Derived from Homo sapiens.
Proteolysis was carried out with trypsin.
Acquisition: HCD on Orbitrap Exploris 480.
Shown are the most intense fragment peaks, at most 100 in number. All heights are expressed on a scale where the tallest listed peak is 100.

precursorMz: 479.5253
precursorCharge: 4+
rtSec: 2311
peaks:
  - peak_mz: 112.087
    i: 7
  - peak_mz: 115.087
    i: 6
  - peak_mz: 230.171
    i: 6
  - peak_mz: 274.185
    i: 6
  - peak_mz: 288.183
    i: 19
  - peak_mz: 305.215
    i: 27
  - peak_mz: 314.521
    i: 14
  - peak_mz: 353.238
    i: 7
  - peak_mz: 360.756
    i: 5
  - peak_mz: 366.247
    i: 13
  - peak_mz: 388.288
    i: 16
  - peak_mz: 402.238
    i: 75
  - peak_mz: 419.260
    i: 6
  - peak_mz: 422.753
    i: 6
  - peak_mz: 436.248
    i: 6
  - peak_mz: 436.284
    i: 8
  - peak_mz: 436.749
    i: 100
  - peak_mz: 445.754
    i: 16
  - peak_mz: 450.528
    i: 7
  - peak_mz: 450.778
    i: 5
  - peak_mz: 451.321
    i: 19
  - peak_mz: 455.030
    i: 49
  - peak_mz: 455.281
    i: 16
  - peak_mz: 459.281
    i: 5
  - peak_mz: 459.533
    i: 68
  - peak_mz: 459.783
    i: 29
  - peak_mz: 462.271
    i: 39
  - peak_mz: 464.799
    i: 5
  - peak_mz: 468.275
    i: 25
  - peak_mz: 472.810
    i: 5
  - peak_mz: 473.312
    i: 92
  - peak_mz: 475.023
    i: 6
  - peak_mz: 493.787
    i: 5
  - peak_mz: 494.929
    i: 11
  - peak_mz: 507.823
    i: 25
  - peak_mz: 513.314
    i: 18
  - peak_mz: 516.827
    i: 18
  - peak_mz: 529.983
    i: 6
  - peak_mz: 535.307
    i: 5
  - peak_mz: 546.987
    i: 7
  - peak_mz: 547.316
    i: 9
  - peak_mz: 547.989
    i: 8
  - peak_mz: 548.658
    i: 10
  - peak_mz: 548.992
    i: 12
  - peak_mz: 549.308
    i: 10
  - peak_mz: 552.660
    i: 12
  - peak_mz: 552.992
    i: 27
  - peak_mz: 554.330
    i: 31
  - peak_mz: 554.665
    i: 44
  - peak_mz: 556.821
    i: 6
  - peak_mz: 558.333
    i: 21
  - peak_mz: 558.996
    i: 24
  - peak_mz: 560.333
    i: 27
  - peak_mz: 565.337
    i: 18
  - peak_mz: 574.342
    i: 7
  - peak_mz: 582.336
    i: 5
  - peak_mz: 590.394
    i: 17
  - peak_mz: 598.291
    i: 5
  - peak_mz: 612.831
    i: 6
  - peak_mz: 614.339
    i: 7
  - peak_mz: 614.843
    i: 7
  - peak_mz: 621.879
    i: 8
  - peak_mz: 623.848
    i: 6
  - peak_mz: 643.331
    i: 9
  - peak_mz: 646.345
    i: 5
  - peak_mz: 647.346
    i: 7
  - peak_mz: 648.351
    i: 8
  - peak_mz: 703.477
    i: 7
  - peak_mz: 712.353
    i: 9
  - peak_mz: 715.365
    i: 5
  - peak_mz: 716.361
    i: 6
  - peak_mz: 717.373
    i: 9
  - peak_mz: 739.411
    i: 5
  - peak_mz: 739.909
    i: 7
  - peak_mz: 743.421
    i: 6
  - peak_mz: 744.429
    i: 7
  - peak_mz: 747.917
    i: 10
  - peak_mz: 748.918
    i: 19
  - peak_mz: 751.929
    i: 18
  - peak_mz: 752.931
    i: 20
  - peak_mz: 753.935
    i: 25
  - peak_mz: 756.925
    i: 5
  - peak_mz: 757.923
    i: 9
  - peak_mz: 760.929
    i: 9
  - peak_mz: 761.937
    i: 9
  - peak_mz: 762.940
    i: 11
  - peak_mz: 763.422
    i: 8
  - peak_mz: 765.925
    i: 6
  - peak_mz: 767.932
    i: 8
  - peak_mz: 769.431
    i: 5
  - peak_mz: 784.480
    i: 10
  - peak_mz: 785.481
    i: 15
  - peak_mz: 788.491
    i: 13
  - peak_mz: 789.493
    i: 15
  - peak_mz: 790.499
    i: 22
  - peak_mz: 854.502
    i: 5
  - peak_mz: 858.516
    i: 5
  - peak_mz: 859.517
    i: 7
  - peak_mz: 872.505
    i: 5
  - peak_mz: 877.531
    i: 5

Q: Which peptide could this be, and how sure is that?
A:
1) (+304.21)-NRLDS(+79.97)PQIRK(+304.21): 99%

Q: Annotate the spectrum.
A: imm R-NH3 = 112.09 | b2(2+) = 288.18 | tag ion = 305.22 | y3(2+) = 360.76 | b4(2+) = 402.24 | b1 = 419.26 | b5-H3PO4(2+) = 436.75 | y1 = 451.32 | precursor-H3PO4(4+) = 455.03 | precursor-H3PO4(4+) 13C = 455.28 | y5-NH3(2+) = 464.80 | y5(2+) = 473.31 | precursor-H2O(4+) = 475.02 | y6-H3PO4(2+) = 507.82 | b7-H3PO4(2+) = 549.31 | b2-NH3 = 558.33 | y7-H3PO4(2+) = 565.34 | y2-NH3 = 590.39 | b7(2+) = 598.29 | y8-H3PO4(2+) = 621.88 | y3-NH3 = 703.48 | y9-H2O(2+) = 739.91 | y9(2+) = 748.92

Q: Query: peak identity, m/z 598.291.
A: The peak at m/z 598.291 is assigned to b7(2+), which represents the first 7 residues (NRLDSPQ), charge 2+.

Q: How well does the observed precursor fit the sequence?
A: Theoretical m/z = 479.5247, thus error = +1.2 ppm.